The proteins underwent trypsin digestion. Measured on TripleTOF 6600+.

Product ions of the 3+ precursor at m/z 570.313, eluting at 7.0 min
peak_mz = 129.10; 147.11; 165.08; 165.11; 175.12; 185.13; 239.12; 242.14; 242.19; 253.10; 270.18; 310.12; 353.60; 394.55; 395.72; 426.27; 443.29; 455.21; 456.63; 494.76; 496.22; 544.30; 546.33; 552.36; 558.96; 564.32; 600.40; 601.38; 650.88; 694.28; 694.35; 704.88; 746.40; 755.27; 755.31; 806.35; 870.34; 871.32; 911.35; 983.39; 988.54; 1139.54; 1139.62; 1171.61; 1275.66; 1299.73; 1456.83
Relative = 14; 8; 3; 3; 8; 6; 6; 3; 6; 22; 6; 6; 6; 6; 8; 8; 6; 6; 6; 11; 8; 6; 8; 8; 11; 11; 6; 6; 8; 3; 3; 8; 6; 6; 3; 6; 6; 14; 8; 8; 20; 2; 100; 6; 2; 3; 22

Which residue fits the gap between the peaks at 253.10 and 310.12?
The step is 57.02; glycine (G) has residue mass 57.02 and matches it.

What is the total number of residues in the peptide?
The peptide has 15 residues.

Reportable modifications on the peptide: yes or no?
The answer is no.

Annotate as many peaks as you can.
175.12 is y1 +R, 395.72 is y6++, 988.54 is y8 +PT, 494.76 is y8++, 650.88 is y11++ +LAK, 1456.83 is y13 +GV, 253.10 is b2 +DH, 310.12 is b3 +G, 1171.61 is b11, 564.32 is parent-H2O+++, 270.18 is GVL internal

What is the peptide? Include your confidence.
DHGVLAKPTHDHIIR
Confidence: 99%
Competing matches: none

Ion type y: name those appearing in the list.
y1, y6, y8, y11 and y13.

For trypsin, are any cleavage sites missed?
It has none.

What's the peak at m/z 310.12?
Ion b3 is the peak at m/z 310.12: the first 3 residues (DHG), charge 1+.

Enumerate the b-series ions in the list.
b2, b3 and b11.